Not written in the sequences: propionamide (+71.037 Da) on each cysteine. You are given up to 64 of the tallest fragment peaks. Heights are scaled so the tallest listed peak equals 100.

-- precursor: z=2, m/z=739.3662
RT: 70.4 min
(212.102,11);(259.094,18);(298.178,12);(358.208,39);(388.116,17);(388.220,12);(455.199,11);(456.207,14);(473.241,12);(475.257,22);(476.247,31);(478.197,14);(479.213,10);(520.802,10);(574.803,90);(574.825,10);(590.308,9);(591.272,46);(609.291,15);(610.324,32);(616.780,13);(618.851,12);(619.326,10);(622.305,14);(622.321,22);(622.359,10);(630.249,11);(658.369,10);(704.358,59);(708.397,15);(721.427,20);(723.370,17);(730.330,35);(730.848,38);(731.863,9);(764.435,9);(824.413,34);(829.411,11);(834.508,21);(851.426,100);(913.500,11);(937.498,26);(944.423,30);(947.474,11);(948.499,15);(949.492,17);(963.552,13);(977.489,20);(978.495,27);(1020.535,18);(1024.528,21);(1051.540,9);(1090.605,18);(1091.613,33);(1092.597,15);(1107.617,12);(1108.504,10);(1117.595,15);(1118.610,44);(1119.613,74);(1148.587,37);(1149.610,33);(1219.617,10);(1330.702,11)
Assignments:
mz,ion
476.247,y4
591.272,y5 +D
704.358,y6 +L
851.426,y7 +F
1051.540,y9 +SI
1148.587,y10 +P
574.803,y10++
1219.617,y11 +A
610.324,y11++
259.094,b2 +EE
947.474,y8-NH3
609.291,b6-H2O
730.848,p-NH3++
298.178,internal PSI
Sequences that fit: {"EEAPSIFLDAETR": "99%"}
Formula: C64H100N16O24
Theoretical neutral mass: 1476.7096 Da
Mass error: +5.6 ppm
Matched intensity: 36%
Backbone bonds with an ion: 7 of 12
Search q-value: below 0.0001
Species: Homo sapiens
Specificity: one end was not made by the enzyme

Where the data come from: Material from Homo sapiens was analysed. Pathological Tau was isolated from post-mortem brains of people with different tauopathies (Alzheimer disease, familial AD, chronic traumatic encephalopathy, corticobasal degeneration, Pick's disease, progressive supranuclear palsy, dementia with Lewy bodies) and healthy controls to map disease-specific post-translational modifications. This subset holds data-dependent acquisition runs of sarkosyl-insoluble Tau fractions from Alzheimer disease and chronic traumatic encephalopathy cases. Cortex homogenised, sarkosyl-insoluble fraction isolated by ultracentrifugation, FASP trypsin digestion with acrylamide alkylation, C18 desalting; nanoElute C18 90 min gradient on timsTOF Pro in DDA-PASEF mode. Recorded for this sample: material: cerebral cortex; clinical group: chronic traumatic encephalopathy; extract: sarkosyl-insoluble fraction. For digestion, trypsin was used. Note that the instrument was timsTOF Pro.